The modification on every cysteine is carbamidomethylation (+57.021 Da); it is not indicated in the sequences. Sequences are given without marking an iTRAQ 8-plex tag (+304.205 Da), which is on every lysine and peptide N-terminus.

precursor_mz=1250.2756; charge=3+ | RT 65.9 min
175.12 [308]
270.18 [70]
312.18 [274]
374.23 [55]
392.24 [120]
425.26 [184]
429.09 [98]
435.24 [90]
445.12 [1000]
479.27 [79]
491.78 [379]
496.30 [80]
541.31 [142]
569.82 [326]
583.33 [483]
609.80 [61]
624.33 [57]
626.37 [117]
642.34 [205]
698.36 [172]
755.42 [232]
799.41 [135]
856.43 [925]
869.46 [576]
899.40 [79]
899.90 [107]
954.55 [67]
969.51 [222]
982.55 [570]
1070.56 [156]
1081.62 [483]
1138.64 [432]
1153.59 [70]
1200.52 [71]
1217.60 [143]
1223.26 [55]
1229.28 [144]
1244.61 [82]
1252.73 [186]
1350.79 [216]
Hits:
#1 SSYLNIVGLVGSIDNDFCGTDM[+15.9949]TIGTDSALHR [99%]
Elemental formula: C152[13C]7H254N43[15N]O56S2 | Calculated mass: 3747.8027 Da | Matched intensity: 71% | Bond coverage: 21 of 31 | Observed mass: 3747.805 Da | Order not fixed by the main ion series: L9-V10, G11-D16, F17-D21
Identified fragments: 856.43 -> y8; 869.46 -> b5; 982.55 -> b6; 583.33 -> y5; 1081.62 -> b7; 1138.64 -> b8; 175.12 -> y1; 312.18 -> y2; 755.42 -> b4; 969.51 -> y9; 1350.79 -> b10; 642.34 -> b3; 425.26 -> y3; 698.36 -> y6; 1070.56 -> y10; 1217.60 -> y11; 799.41 -> y7; 392.24 -> b1; 899.90 -> y16^2+i; 1244.61 -> parent-NH3^3; 496.30 -> y4; 899.40 -> y16^2; 479.27 -> b2; 270.18 -> int. IVG; 1153.59 -> y11-CH4SO; 954.55 -> a6; 624.33 -> b3-H2O

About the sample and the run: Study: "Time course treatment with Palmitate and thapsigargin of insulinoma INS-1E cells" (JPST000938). The sample derives from Rattus rattus. Peptides were generated by digestion with trypsin. Instrument: LTQ Orbitrap Velos, HCD.